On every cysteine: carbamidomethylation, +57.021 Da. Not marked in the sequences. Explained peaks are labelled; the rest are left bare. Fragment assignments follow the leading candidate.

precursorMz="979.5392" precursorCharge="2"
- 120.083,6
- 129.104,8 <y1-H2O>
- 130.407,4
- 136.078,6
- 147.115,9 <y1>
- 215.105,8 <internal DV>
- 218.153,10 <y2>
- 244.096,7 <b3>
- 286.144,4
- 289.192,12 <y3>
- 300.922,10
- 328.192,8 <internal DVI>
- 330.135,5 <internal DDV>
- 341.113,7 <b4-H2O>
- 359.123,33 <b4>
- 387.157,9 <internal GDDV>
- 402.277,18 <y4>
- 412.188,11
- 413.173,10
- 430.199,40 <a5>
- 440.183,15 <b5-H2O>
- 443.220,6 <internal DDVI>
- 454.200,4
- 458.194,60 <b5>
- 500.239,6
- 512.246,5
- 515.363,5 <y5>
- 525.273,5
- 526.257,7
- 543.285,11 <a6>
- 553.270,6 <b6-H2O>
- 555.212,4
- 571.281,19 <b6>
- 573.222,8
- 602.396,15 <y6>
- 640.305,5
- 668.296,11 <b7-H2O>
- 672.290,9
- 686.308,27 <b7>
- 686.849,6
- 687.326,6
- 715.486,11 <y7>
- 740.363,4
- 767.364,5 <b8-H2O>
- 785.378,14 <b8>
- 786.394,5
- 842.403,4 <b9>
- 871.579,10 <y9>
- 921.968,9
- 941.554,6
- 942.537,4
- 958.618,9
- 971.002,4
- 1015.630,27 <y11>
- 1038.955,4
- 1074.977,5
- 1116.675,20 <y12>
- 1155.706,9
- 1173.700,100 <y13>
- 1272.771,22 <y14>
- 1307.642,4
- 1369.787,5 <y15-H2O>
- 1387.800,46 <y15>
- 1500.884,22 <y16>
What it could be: {"AGDDVIDVGTGSGVLSILAAK": 0.99}
PTMs: none | Elemental formula: C84H144N22O31 | Precursor mass error: +13.8 ppm | Cleavages seen: 16 of 20 | Source protein: Ribosomal protein L11 methyltransferase (prmA, A0A1D2L8J4) | Species: Brochothrix thermosphacta | Residues whose order the peaks leave open: A1-D3, G11-S12, G13-V14

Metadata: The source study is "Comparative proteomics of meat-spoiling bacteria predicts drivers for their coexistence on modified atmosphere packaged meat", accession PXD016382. Experimental condition: material: bacterial cells; medium: meat simulation medium; time: exponential growth phase. Proteins were cut into peptides with trypsin. The fragmentation method was HCD, and the measurements were made on Q Exactive HF-X.